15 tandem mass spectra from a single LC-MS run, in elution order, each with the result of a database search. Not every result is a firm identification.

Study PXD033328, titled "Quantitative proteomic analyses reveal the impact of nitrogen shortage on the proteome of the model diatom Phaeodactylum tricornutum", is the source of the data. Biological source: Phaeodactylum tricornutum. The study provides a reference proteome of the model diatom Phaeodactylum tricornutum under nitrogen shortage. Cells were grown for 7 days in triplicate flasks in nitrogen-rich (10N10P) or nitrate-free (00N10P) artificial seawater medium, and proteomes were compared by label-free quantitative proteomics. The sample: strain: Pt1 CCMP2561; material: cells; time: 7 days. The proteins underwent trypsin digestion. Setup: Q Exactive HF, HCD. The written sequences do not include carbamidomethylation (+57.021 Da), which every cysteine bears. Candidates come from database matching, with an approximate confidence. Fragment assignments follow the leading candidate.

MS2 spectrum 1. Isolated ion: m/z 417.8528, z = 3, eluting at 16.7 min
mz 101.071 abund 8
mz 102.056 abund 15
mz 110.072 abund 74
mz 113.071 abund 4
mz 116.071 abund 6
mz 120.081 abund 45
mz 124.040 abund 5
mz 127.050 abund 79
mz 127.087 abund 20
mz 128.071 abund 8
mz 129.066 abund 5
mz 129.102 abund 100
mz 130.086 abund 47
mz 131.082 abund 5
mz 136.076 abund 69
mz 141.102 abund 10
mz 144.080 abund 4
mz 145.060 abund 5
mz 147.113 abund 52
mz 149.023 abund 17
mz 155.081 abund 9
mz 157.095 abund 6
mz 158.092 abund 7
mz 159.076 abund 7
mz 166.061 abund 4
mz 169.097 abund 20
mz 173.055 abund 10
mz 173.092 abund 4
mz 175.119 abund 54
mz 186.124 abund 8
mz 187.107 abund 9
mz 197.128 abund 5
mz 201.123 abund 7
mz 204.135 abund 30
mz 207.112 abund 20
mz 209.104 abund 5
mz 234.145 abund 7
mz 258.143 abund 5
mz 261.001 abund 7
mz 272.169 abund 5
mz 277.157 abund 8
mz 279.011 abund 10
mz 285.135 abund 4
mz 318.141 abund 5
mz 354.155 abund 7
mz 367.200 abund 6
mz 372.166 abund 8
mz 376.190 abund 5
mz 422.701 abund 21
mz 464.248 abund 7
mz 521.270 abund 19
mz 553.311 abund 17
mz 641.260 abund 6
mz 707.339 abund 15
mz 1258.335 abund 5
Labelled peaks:
  147.113 y1+
  204.135 y2+
  367.200 y3+
  464.248 y4+
  521.270 y5+
  707.339 y7+
  422.701 y8++
  173.055 b2+
  129.102 y1-H2O+
  130.086 y1-NH3+
  186.124 y2-H2O+
  187.107 y2-NH3+
  145.060 a2+
  127.087 int(GP-CO)
  155.081 int(GP)
  209.104 int(HA)
  285.135 int(FH)
  354.155 int(SFH-H2O)
  372.166 int(SFH)
  110.072 immonium H
  120.081 immonium F
  136.076 immonium Y
Suggested sequence: GDSFHADGPYGK with an M+1 precursor 0.99
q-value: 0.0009
Residues the ladder does not order: G1-D2, S3-F4, A6-D7

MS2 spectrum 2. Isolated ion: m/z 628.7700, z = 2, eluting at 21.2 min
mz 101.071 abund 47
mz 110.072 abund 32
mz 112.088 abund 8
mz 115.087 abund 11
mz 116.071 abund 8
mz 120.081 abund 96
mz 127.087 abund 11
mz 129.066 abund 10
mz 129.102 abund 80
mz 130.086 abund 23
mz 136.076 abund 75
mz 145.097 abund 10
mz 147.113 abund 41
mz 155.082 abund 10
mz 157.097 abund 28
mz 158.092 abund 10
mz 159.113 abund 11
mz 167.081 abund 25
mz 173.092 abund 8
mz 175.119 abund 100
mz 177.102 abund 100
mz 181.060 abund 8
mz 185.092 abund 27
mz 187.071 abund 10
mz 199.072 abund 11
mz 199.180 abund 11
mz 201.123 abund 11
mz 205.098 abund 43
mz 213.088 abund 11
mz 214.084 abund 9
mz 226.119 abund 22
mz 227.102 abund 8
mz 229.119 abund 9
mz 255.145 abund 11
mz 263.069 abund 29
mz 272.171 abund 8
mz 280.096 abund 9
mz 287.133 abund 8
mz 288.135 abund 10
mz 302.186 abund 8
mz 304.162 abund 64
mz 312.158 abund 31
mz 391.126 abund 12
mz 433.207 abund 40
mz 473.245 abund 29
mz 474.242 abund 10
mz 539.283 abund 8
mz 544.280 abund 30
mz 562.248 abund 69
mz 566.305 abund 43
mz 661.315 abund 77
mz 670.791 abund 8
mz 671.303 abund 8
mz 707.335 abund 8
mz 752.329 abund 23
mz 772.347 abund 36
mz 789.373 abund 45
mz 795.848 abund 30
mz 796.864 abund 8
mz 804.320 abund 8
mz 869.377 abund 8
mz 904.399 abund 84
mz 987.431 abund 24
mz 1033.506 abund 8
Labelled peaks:
  175.119 y1+
  304.162 y2+
  433.207 y3+
  562.248 y4+
  661.315 y5+
  789.373 y6+
  904.399 y7+
  205.098 b2+
  158.092 y1-NH3+
  287.133 y2-NH3+
  772.347 y6-NH3+
  288.135 b3-CH4SO+
  177.102 a2+
  201.123 int(VE-CO)
  229.119 int(VE)
  263.069 int(M[Oxidation]D)
  391.126 int(M[Oxidation]DQ)
  101.071 immonium Q
  112.088 immonium R-NH3
  120.081 immonium F
Suggested sequence: GFM[Oxidation]DQVEEER with an M+1 precursor 0.99
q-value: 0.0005
Residues the ladder does not order: G1-F2

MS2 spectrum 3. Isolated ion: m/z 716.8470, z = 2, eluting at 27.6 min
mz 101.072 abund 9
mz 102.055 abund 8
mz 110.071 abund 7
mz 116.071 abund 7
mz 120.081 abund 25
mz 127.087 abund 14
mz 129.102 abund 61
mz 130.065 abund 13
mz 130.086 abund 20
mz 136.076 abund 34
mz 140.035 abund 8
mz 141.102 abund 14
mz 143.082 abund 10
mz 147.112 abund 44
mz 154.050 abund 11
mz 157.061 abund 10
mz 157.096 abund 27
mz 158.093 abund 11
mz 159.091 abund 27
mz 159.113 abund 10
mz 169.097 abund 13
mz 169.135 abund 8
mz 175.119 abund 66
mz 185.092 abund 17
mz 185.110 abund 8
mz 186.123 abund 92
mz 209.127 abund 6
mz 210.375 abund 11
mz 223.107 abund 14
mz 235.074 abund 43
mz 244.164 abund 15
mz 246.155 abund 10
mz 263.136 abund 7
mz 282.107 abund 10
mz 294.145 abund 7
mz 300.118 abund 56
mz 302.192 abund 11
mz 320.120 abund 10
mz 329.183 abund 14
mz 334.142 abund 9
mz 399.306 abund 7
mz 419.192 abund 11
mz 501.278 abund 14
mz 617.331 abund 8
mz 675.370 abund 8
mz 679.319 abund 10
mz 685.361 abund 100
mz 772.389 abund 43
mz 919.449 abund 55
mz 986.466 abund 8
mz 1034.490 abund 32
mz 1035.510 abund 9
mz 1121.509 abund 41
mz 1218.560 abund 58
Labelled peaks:
  175.119 y1+
  501.278 y4+
  685.361 y6+
  772.389 y7+
  919.449 y8+
  1034.490 y9+
  1121.509 y10+
  1218.560 y11+
  158.093 y1-NH3+
  294.145 b3-NH3+
  186.123 a2+
  157.096 int(PS-CO)
  185.092 int(PS)
  282.107 int(PSD-H2O)
  300.118 int(PSD)
  419.192 int(FSPS)
  101.072 immonium Q
  120.081 immonium F
Suggested sequence: NVPSDFSPSPQTR with an M+1 precursor 0.99
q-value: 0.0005
Residues the ladder does not order: N1-V2, P8-S9, P10-T12

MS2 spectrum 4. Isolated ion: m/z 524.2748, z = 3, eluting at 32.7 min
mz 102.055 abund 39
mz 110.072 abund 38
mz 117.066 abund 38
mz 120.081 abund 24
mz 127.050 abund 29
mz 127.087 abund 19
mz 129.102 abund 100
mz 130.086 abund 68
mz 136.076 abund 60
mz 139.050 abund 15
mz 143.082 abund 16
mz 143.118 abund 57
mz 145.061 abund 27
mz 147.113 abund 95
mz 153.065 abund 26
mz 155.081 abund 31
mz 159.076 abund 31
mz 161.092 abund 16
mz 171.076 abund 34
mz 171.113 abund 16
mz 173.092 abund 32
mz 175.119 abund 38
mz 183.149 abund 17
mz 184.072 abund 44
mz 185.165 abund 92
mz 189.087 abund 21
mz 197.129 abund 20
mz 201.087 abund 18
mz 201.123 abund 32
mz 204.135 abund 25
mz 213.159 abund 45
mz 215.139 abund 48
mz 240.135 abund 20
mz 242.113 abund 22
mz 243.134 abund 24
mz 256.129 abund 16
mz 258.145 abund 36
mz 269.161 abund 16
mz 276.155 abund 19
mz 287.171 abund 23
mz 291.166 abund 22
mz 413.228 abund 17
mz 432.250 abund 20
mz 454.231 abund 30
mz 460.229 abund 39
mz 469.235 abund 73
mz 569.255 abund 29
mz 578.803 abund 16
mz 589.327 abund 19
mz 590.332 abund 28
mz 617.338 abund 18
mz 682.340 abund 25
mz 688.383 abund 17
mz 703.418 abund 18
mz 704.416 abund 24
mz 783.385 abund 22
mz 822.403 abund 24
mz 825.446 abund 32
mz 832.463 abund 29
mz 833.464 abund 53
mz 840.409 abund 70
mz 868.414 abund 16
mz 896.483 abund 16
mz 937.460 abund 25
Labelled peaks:
  147.113 y1+
  276.155 y2+
  688.383 y6+
  825.446 y7+
  413.228 y7++
  896.483 y8+
  145.061 b2+
  129.102 y1-H2O+
  130.086 y1-NH3+
  258.145 y2-H2O+
  127.050 b2-H2O+
  184.072 b3-H2O+
  117.066 a2+
  102.055 immonium E
  110.072 immonium H
Suggested sequence: GSGLTSATAHDALLEK 0.90
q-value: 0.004
Residues the ladder does not order: G1-S2, G3-T8, D11-L14

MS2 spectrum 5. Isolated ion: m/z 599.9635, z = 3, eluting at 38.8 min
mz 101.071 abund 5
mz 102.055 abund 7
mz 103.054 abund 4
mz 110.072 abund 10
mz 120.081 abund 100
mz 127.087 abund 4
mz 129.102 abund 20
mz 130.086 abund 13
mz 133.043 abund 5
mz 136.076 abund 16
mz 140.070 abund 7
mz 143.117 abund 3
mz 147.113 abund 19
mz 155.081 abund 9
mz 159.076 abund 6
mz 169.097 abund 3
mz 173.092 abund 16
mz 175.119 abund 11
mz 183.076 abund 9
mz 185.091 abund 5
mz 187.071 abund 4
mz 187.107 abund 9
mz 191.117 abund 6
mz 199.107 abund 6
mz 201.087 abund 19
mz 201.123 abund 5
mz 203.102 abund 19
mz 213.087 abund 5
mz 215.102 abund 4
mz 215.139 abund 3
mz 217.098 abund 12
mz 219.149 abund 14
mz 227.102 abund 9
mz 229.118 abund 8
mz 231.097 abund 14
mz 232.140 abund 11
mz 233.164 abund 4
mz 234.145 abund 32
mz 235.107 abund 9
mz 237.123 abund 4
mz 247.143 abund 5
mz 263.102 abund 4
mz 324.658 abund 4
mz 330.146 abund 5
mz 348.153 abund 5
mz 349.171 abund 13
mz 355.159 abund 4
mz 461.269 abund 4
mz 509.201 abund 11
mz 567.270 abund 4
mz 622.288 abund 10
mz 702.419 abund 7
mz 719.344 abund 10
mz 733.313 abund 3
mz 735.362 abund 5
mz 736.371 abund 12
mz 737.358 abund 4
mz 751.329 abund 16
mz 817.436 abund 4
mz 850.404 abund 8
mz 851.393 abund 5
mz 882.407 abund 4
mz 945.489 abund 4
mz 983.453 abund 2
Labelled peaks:
  147.113 y1+
  461.269 y5+
  702.419 y8+
  817.436 y9+
  945.489 y11+
  263.102 b2+
  129.102 y1-H2O+
  130.086 y1-NH3+
  235.107 a2+
  102.055 immonium E
  110.072 immonium H
  120.081 immonium F
Suggested sequence: FDPEINHGAN[Deamidated]AGLSGAVK 0.85
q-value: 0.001
Residues the ladder does not order: F1-D2, P3-H7, G8-A9, A11-L13, S14-V17

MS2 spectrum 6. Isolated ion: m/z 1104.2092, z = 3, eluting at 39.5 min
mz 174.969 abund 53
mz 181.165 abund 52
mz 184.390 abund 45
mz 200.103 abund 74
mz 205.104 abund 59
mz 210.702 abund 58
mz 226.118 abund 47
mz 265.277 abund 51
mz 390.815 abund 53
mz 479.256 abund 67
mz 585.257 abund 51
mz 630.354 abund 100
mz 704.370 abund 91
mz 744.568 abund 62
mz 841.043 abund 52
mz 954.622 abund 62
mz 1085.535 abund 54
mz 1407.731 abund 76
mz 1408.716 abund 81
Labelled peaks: no ion series assigned
Suggested sequence: unknown

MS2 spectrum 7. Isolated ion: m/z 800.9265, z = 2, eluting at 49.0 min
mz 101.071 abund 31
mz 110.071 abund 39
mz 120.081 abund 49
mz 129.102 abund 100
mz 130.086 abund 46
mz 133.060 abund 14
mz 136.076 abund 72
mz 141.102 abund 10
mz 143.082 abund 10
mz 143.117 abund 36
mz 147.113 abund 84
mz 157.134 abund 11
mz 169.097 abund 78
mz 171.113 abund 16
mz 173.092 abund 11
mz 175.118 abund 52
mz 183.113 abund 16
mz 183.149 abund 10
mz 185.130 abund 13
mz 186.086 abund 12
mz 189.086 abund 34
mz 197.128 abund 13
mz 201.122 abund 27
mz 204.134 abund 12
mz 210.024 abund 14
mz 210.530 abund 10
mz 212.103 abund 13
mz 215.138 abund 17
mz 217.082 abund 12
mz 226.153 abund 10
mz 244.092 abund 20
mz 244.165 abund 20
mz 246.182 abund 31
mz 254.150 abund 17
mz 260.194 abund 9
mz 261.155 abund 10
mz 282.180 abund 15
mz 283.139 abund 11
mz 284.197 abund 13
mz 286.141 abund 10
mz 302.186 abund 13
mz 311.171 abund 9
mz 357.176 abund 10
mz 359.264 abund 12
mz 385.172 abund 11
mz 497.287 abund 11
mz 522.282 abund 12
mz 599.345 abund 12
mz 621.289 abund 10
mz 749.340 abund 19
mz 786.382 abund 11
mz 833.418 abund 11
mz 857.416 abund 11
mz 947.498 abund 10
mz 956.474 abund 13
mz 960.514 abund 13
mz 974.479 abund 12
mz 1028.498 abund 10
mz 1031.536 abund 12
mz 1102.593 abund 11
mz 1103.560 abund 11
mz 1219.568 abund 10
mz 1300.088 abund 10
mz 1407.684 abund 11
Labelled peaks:
  147.113 y1+
  246.182 y2+
  359.264 y3+
  960.514 y8+
  1102.593 y10+
  217.082 b2+
  385.172 b4+
  621.289 b12++
  129.102 y1-H2O+
  130.086 y1-NH3+
  189.086 a2+
  286.141 a3+
  357.176 a4+
  282.180 int(PAI)
  110.071 immonium H
  136.076 immonium Y
Suggested sequence: SEPAIAAHYDSVLVK with an M+1 precursor 0.99
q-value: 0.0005
Residues the ladder does not order: S1-E2, P3-A4, H8-V12

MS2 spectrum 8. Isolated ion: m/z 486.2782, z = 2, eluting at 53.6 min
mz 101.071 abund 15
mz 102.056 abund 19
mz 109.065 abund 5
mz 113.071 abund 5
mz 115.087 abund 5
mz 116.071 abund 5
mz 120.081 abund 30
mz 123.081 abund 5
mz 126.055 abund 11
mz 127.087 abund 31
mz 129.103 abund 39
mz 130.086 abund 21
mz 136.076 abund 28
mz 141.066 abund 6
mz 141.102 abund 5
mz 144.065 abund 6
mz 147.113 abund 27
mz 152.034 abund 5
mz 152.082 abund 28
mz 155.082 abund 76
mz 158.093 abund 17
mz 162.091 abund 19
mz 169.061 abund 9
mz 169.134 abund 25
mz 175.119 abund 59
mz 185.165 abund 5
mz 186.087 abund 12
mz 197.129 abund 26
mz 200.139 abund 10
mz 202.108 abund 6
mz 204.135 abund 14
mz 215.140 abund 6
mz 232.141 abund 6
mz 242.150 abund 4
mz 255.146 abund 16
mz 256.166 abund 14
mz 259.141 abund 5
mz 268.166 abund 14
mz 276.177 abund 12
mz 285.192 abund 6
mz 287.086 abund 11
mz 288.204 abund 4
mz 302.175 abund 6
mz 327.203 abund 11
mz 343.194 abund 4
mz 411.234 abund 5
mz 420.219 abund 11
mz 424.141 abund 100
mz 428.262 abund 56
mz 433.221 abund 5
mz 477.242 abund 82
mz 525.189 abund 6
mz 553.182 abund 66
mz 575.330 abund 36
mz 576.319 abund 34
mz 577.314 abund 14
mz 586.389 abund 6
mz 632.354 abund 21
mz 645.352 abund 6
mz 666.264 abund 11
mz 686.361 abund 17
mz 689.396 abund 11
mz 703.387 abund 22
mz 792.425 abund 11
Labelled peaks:
  175.119 y1+
  288.204 y2+
  645.352 y5+
  256.166 b2+
  327.203 b3+
  158.093 y1-NH3+
  115.087 a1+
  102.056 immonium E
Suggested sequence: [Carbamyl]-VLADELLR 0.35

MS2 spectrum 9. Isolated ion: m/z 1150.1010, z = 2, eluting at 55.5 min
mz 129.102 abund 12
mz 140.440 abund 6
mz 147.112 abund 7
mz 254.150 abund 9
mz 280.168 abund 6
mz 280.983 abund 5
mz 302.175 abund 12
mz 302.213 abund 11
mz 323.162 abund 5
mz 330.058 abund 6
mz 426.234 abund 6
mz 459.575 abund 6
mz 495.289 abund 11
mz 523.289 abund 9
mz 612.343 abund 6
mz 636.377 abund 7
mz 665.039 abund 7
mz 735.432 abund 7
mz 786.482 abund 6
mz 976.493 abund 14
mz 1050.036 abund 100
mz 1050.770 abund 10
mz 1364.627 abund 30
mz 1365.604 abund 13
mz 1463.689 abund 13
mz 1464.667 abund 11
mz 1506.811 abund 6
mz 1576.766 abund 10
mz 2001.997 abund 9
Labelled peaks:
  976.493 y9+
  1364.627 y13+
  1463.689 y14+
  1576.766 y15+
  2001.997 y20+
  1050.036 y21++
  495.289 b5+
  280.168 b3-NH3+
  426.234 int(PTGGL)
Suggested sequence: AKPPTGGLIVSGEDTLNSGEISR with an M+1 precursor 0.90
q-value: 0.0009
Residues the ladder does not order: A1-K2, P4-T5, G6-L8, S11-D14, T15-R23

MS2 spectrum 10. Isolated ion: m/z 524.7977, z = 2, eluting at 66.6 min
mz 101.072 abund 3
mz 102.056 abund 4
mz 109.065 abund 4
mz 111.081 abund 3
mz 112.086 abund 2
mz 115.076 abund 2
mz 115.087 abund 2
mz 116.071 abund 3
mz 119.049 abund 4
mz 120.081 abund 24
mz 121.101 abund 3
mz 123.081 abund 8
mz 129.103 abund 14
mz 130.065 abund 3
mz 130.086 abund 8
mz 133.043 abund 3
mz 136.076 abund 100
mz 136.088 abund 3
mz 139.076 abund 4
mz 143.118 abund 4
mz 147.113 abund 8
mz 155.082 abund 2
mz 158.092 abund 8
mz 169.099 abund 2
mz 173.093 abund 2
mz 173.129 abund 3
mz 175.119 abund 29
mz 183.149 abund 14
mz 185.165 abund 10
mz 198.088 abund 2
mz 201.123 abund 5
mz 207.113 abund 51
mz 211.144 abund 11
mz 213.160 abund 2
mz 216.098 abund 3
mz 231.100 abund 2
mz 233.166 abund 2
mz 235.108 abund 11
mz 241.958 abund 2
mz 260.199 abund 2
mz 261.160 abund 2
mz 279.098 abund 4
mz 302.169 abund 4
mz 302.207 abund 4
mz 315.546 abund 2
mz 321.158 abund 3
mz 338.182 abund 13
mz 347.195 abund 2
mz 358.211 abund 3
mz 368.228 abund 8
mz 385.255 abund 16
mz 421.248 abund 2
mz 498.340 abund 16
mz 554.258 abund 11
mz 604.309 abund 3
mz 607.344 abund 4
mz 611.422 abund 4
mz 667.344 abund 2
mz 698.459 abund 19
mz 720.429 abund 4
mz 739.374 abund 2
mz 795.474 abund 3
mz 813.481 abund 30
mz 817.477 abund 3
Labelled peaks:
  175.119 y1+
  385.255 y3+
  498.340 y4+
  611.422 y5+
  698.459 y6+
  813.481 y7+
  235.108 b2+
  158.092 y1-NH3+
  368.228 y3-NH3+
  795.474 y7-H2O+
  207.113 a2+
  173.129 int(SL-CO)
  183.149 int(LP-CO)
  201.123 int(SL)
  211.144 int(LP)
  279.098 int(YD)
  112.086 immonium R-NH3
  136.076 immonium Y
Suggested sequence: AYDSLLPLR with an M+1 precursor 0.99
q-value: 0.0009
Residues the ladder does not order: A1-Y2, P7-L8

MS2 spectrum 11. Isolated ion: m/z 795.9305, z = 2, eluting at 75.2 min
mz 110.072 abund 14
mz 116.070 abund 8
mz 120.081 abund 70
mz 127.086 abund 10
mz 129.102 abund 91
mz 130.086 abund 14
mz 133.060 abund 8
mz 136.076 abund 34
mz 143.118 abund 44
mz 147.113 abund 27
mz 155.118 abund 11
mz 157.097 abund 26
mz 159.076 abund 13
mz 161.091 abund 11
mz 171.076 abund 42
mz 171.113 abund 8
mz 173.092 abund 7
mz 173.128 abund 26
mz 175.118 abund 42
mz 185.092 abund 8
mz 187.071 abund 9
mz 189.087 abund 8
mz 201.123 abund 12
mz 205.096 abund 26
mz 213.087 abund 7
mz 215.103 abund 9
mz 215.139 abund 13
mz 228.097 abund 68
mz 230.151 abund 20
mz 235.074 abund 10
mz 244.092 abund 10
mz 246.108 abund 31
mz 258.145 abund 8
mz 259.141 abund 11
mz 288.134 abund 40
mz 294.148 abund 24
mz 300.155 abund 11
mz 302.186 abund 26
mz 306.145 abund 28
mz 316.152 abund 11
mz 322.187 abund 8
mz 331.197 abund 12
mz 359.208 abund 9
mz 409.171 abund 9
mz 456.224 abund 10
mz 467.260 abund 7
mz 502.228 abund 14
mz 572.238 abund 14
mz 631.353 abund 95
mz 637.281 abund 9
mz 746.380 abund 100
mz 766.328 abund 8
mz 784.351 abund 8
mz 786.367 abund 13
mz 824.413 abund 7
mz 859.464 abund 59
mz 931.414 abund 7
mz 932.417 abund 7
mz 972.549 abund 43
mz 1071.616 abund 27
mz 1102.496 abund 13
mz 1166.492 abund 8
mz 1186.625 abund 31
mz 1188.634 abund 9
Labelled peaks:
  175.118 y1+
  631.353 y6+
  746.380 y7+
  859.464 y8+
  972.549 y9+
  1071.616 y10+
  205.096 b2+
  306.145 b3+
  259.141 y2-NH3+
  288.134 b3-H2O+
  502.228 b5-H2O+
  143.118 int(GI-CO)
  159.076 int(GT)
  171.113 int(GI)
  173.128 int(TV-CO)
  201.123 int(TV)
  215.103 int(VD)
  215.139 int(IT)
  258.145 int(GTV)
  316.152 int(TVD)
  120.081 immonium F
Suggested sequence: FGTVDVLIN[Deamidated]NAGITR 0.98
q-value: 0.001
Residues the ladder does not order: F1-G2, V4-D5, N10-T14

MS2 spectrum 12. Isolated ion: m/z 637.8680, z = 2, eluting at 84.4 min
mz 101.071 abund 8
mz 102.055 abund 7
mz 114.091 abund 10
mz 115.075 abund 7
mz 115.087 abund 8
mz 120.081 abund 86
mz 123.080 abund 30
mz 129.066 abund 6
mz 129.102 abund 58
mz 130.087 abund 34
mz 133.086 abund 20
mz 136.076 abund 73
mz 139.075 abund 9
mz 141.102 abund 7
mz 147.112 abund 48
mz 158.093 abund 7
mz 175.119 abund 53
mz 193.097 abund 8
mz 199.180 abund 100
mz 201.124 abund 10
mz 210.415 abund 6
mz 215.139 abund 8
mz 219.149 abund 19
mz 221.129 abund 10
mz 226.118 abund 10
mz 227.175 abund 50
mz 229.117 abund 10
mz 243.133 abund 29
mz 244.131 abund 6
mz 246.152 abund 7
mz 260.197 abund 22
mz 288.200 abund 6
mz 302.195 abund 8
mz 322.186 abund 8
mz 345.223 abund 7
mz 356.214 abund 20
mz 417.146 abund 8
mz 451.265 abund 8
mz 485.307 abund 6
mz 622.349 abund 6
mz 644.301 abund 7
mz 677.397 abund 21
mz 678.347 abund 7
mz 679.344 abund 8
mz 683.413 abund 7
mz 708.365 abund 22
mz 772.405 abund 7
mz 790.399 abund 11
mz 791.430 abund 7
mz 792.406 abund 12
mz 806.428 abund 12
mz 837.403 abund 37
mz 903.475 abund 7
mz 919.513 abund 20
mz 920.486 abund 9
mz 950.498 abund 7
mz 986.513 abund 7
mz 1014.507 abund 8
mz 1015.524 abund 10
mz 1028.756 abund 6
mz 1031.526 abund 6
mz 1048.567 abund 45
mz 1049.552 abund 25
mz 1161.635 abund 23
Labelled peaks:
  147.112 y1+
  260.197 y2+
  485.307 y4+
  806.428 y7+
  919.513 y8+
  1048.567 y9+
  1161.635 y10+
  227.175 b2+
  356.214 b3+
  1015.524 b9+
  129.102 y1-H2O+
  130.087 y1-NH3+
  451.265 y8-H2O++
  1031.526 y9-NH3+
  772.405 b7-H2O+
  199.180 a2+
  101.071 immonium Q
  102.055 immonium E
Suggested sequence: ILEIEGLPQLK + a sodium ion in place of a proton (+21.982 Da) (site open) 0.90

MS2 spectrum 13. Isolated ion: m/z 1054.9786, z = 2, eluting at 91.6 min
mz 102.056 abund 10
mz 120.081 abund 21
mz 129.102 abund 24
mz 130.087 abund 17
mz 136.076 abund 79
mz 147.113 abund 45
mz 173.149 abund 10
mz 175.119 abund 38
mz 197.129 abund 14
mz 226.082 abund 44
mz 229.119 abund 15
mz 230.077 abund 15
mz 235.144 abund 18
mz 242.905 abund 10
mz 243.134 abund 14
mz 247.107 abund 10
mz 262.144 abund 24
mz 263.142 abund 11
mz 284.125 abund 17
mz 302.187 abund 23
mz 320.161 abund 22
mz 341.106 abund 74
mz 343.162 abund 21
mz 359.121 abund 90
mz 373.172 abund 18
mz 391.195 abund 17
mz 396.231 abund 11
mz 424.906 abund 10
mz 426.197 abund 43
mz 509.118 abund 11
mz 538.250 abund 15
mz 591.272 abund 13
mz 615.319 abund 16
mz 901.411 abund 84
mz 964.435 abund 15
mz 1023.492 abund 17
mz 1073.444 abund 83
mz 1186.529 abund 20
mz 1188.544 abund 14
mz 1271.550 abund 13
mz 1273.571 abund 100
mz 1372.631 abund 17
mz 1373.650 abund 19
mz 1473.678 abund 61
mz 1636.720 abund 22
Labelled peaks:
  175.119 y1+
  391.195 y3+
  591.272 y5+
  901.411 y7+
  1073.444 y9+
  1186.529 y10+
  1273.571 y11+
  1372.631 y12+
  1473.678 y13+
  1636.720 y14+
  359.121 b3+
  226.082 b2-H2O+
  341.106 b3-H2O+
  102.056 a1+
  229.119 int(DI)
  230.077 int(ND)
  343.162 int(NDI)
  373.172 int(SLGD)
  120.081 immonium F
  136.076 immonium Y
Suggested sequence: ENDIYTVSLGDFYAEESR with an M+1 precursor 0.99
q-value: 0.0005
Residues the ladder does not order: E1-D3, G10-D11, F12-Y13, A14-E15, E16-S17

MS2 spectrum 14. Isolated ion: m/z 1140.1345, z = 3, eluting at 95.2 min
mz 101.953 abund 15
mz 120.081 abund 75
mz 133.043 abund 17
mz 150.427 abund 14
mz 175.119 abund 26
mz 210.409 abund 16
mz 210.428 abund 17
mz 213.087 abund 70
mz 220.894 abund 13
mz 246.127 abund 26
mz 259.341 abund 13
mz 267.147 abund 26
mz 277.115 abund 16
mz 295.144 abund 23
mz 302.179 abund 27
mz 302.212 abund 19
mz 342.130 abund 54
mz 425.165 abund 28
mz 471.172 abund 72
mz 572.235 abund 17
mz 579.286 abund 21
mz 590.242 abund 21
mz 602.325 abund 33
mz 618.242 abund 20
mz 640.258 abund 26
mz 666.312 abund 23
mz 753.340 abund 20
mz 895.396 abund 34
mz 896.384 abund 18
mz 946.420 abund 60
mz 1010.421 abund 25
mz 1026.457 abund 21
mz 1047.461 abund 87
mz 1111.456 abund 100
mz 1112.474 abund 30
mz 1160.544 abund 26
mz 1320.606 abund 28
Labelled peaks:
  175.119 y1+
  579.286 y5+
  666.312 y6+
  895.396 y8+
  1010.421 y9+
  1111.456 y10+
  295.144 b2+
  640.258 b5+
  753.340 b6+
  1026.457 b9+
  602.325 y6-CH4SO+
  946.420 y9-CH4SO+
  1047.461 y10-CH4SO+
  1160.544 y11-CH4SO+
  267.147 a2+
  342.130 int(PDE)
  471.172 int(PDEE)
  618.242 int(PDEEF)
  120.081 immonium F
  133.043 immonium C(cam)
Suggested sequence: FFETDISDADCIPDEEFCITDNDSGSM[Oxidation]IR with an M+3 precursor 0.90
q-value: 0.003
Residues the ladder does not order: E3-D5, S7-A9, D10-I19, N22-D23, G25-I28

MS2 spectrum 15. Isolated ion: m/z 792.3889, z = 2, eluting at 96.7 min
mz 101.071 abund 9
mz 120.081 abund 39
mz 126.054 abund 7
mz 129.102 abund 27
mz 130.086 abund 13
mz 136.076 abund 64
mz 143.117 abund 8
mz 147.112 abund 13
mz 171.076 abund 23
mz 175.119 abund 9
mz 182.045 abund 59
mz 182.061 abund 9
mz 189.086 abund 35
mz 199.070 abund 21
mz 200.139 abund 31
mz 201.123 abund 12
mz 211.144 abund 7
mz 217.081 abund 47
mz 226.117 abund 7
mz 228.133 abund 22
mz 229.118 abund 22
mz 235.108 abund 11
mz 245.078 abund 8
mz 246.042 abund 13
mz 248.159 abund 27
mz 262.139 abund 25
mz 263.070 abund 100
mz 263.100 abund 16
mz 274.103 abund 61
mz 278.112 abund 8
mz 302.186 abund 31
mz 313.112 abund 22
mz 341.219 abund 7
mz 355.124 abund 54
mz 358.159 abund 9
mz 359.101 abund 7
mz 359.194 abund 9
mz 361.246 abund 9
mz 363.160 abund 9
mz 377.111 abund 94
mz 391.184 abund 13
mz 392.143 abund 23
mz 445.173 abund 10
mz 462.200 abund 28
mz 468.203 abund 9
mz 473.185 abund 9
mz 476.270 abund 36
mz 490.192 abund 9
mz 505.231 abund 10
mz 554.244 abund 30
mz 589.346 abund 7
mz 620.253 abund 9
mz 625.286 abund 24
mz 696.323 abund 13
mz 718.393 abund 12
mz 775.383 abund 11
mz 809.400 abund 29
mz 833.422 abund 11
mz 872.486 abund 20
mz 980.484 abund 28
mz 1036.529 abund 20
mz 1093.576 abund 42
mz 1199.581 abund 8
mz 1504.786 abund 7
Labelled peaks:
  147.112 y1+
  248.159 y2+
  361.246 y3+
  476.270 y4+
  589.346 y5+
  718.393 y6+
  833.422 y7+
  980.484 y8+
  1093.576 y9+
  263.070 b2+
  377.111 b3+
  490.192 b4+
  129.102 y1-H2O+
  130.086 y1-NH3+
  199.070 b2-CH4SO+
  313.112 b3-CH4SO+
  359.101 b3-H2O+
  462.200 a4+
  341.219 int(NIL)
  358.159 int(DEI)
  392.143 int(FDE)
  473.185 int(DEID)
  505.231 int(LFDE)
  120.081 immonium F
Suggested sequence: DM[Oxidation]NILFDEIDLTK with an M+1 precursor 0.99
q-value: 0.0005
Residues the ladder does not order: D1-M2